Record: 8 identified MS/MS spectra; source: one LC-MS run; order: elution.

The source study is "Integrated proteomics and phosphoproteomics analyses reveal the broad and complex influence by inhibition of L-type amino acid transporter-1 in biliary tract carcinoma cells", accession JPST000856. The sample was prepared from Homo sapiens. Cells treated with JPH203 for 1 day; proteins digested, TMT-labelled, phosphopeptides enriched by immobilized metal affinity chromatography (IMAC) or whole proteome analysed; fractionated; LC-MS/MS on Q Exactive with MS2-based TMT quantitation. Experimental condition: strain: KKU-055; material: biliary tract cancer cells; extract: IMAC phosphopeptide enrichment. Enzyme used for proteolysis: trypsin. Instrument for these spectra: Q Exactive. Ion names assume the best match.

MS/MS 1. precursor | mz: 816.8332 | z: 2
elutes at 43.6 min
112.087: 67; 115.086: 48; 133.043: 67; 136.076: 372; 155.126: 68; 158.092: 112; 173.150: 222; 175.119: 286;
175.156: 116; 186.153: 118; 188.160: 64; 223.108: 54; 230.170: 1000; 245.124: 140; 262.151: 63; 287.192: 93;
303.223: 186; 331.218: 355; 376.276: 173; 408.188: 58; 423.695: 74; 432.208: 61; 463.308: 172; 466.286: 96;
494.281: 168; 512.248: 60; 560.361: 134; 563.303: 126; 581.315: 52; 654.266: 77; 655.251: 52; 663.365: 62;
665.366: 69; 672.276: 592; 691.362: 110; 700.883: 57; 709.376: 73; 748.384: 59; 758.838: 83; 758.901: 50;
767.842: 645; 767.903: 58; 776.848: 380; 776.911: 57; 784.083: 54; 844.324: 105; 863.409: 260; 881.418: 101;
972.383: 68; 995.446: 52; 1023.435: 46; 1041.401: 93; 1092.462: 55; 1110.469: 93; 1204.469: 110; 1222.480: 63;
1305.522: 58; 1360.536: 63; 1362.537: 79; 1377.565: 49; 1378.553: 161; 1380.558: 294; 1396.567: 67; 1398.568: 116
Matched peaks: 175.119 (y1), 262.151 (y2), 512.248 (y4), 672.276 (y5), 844.324 (y7), 972.383 (y8), 331.218 (b1), 494.281 (b2), 158.092 (y1-17), 245.124 (y2-17), 408.188 (y3-17), 654.266 (y5-18), 655.251 (y5-17), 1041.401 (y9-98), 1204.469 (y10-98), 563.303 (b3-98), 691.362 (b4-98), 748.384 (b5-98), 863.409 (b6-98), 1023.435 (b7-98), 1110.469 (b8-98), 303.223 (a1), 466.286 (a2), 767.842 (p-98^2), 112.087 (immonium R-17), 133.043 (immonium C(cam)), 136.076 (immonium Y), 230.170 (whole tag)
Proposed peptides:
1. [TMT6plex]-TYS[Phospho]QGDC[Carbamidomethyl]SYSR, probability 0.99

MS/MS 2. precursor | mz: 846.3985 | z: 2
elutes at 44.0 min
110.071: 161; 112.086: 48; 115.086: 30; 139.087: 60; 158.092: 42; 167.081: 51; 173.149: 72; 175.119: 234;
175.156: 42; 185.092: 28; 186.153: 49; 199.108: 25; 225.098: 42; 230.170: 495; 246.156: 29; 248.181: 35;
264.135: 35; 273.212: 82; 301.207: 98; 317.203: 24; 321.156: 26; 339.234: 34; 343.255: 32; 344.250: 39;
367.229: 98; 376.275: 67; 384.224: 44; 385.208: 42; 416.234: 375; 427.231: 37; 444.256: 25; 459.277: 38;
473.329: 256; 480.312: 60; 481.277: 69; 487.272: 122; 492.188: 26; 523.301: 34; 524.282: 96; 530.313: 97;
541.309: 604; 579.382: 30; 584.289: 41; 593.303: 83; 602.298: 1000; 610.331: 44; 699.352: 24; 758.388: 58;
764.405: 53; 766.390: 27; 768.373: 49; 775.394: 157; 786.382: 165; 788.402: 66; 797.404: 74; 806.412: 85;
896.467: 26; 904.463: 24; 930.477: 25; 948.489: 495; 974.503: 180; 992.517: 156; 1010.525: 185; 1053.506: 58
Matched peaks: 175.119 (y1), 246.156 (y2), 444.256 (y4), 541.309 (y5), 301.207 (b1), 416.234 (b2), 487.272 (b3), 602.298 (b4), 699.352 (b5), 786.382 (b6), 158.092 (y1-17), 427.231 (y4-17), 523.301 (y5-18), 524.282 (y5-17), 610.331 (y6-98), 992.517 (y10-98), 584.289 (b4-18), 768.373 (b6-18), 1053.506 (b9-98), 273.212 (a1), 459.277 (a3), 758.388 (a6), 797.404 (p-98^2), 167.081 (internal PS-18), 185.092 (internal PS), 199.108 (internal PT), 112.086 (immonium R-17), 230.170 (whole tag)
Proposed peptides:
1. [TMT6plex]-ADADPSPTS[Phospho]PPTAR, probability 0.95

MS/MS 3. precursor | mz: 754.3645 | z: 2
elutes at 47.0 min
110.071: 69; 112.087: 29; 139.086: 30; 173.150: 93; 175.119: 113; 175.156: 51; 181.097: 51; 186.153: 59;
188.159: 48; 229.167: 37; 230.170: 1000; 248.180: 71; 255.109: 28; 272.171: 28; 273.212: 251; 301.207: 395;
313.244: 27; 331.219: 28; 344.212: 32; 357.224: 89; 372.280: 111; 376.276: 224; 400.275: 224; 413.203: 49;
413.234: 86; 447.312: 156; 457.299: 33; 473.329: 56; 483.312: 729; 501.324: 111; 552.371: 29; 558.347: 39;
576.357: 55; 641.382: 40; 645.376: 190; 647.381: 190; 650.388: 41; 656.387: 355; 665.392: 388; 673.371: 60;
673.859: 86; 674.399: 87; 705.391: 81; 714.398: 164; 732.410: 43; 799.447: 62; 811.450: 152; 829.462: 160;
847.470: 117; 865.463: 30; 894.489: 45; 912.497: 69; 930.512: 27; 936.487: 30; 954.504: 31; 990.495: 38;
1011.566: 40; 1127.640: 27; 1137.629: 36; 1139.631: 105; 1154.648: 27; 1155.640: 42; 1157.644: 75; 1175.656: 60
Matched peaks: 376.276 (y1), 447.312 (y2), 576.357 (y3), 301.207 (b1), 400.275 (b2), 558.347 (y3-18), 645.376 (y4-98), 732.410 (y5-98), 829.462 (y6-98), 483.312 (b3-98), 273.212 (a1), 372.280 (a2), 230.170 (whole tag)
Proposed peptides:
1. [TMT6plex]-AVT[Phospho]PSS[Phospho]EAK[TMT6plex], probability 0.90
2. [TMT6plex]-AVT[Phospho]PS[Phospho]SEAK[TMT6plex], probability 0.05

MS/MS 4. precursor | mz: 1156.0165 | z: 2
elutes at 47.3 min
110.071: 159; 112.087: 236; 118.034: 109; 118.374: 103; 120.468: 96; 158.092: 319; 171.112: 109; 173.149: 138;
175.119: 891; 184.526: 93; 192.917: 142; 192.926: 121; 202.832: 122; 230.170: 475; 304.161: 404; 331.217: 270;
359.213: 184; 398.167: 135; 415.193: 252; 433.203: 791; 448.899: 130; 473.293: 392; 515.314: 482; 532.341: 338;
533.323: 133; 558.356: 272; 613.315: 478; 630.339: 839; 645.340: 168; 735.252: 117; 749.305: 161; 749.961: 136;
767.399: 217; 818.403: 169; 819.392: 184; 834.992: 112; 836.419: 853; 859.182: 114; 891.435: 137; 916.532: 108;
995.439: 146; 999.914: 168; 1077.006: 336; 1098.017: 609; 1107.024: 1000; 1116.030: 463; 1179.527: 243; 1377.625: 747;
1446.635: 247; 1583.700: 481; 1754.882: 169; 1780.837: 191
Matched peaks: 175.119 (y1), 304.161 (y2), 433.203 (y3), 749.305 (y6), 995.439 (y8), 1179.527 (y10), 1377.625 (y12), 359.213 (b1), 515.314 (b2), 630.339 (b3), 767.399 (b4), 158.092 (y1-17), 415.193 (y3-18), 1446.635 (y13-98), 1583.700 (y14-98), 613.315 (b3-17), 836.419 (b5-98), 1780.837 (b14-98), 331.217 (a1), 1107.024 (p-98^2), 110.071 (immonium H), 112.087 (immonium R-17), 230.170 (whole tag)
Proposed peptides:
1. [TMT6plex]-ERDHS[Phospho]PTPSVFNSDEER, probability 0.99

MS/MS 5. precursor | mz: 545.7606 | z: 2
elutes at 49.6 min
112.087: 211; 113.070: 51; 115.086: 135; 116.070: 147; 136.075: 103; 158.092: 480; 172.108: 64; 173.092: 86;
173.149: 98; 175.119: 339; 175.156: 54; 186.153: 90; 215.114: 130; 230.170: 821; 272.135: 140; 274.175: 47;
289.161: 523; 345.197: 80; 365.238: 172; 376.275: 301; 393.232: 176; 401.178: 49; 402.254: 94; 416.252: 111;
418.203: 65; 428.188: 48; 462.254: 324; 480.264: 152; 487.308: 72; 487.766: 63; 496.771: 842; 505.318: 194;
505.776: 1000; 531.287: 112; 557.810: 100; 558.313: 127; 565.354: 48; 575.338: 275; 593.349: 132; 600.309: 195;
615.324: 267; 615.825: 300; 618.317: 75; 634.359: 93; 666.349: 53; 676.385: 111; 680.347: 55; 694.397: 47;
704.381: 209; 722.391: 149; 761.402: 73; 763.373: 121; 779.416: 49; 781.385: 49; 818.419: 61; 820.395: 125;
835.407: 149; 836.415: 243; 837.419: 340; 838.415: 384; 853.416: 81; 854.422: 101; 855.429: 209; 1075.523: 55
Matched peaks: 175.119 (y1), 289.161 (y3), 418.203 (y4), 531.287 (y5), 393.232 (b1), 158.092 (y1-17), 215.114 (y2-17), 272.135 (y3-17), 401.178 (y4-17), 600.309 (y6-98), 462.254 (b2-98), 575.338 (b3-98), 704.381 (b4-98), 761.402 (b5-98), 818.419 (b6-98), 365.238 (a1), 496.771 (p-98^2), 112.087 (immonium R-17), 136.075 (immonium Y), 230.170 (whole tag)
Proposed peptides:
1. [TMT6plex]-YS[Phospho]LEGGR, probability 0.99

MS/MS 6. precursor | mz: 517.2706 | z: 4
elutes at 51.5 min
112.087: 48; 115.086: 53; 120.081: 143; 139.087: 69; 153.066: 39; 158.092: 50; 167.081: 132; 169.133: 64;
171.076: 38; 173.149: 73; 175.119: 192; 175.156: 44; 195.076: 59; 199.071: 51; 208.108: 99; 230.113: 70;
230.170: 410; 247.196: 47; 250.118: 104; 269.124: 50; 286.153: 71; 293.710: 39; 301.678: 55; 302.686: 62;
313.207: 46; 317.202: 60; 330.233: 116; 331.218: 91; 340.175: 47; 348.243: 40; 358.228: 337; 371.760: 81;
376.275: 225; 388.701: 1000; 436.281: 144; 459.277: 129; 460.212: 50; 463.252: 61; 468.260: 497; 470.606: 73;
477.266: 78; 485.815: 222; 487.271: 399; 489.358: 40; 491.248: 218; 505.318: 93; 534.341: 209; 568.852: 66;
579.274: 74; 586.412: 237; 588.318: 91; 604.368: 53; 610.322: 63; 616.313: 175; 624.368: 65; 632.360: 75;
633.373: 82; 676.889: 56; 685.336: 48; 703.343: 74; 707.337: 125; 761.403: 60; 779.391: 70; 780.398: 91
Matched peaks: 376.275 (y1), 489.358 (y2), 586.412 (y3), 293.710 (y3^2), 371.760 (y4^2), 436.281 (y5^2), 485.815 (y6^2), 534.341 (y7^2), 358.228 (b1), 487.271 (b2), 616.313 (b3), 703.343 (b4), 568.852 (y8-98^2), 633.373 (y9-98^2), 676.889 (y10-98^2), 685.336 (b4-18), 330.233 (a1), 459.277 (a2), 588.318 (a3), 112.087 (immonium R-17), 230.170 (whole tag)
Proposed peptides:
1. [TMT6plex]-QEESES[Phospho]PVERPLK[TMT6plex], probability 0.99

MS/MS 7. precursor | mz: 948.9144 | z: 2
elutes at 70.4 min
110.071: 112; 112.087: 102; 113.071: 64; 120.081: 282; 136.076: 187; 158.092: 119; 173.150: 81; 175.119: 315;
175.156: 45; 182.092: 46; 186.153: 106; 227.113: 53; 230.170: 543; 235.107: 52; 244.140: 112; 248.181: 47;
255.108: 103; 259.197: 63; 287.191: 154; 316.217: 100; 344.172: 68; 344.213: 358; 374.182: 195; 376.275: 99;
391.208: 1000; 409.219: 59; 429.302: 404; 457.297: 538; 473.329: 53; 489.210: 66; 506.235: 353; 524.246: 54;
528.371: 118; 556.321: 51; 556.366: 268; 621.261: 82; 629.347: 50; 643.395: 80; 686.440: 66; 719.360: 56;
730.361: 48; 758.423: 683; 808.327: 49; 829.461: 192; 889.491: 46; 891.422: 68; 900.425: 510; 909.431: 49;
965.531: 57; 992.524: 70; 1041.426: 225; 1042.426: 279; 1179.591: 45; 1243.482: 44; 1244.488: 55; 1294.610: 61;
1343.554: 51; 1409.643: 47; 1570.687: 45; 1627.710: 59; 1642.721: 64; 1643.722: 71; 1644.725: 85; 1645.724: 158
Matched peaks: 175.119 (y1), 287.191 (b1), 344.213 (b2), 457.297 (b3), 556.366 (b4), 643.395 (b5), 758.423 (b6), 829.461 (b7), 992.524 (b8), 158.092 (y1-17), 244.140 (y2-98), 391.208 (y3-98), 506.235 (y4-98), 621.261 (y5-98), 1041.426 (y9-98), 1243.482 (y11-98), 259.197 (a1), 316.217 (a2), 429.302 (a3), 528.371 (a4), 235.107 (internal AY), 112.087 (immonium R-17), 120.081 (immonium F), 136.076 (immonium Y), 230.170 (whole tag), 1042.426 (y9-98 isotope), 1244.488 (y11-98 isotope)
Proposed peptides:
1. [TMT6plex]-GGLVSDAYGEDDFS[Phospho]R, probability 0.99

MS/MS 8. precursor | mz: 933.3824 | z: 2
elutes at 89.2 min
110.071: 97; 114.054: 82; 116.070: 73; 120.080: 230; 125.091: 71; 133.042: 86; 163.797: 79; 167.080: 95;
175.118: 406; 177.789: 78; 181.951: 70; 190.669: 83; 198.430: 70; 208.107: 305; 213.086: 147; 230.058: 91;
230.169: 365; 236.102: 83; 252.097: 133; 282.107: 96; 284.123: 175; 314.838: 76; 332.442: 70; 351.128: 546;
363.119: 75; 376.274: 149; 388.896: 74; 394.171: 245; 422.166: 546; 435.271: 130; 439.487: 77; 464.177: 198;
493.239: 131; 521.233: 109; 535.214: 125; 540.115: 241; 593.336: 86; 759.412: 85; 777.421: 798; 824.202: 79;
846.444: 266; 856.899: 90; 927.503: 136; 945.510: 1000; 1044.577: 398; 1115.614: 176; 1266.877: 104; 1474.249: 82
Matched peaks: 175.118 (y1), 435.271 (y3), 593.336 (y5), 777.421 (y7), 114.054 (b1), 759.412 (y7-18), 846.444 (y8-98), 945.510 (y9-98), 1044.577 (y10-98), 1115.614 (y11-98), 213.086 (internal PD), 284.123 (internal PDA), 540.115 (internal C[Carbamidomethyl]S[Phospho]PD), 120.080 (immonium F), 133.042 (immonium C(cam))
Proposed peptides:
1. [Acetyl]-AC[Carbamidomethyl]S[Phospho]PDAVVS[Phospho]PSSAFLR, probability 0.99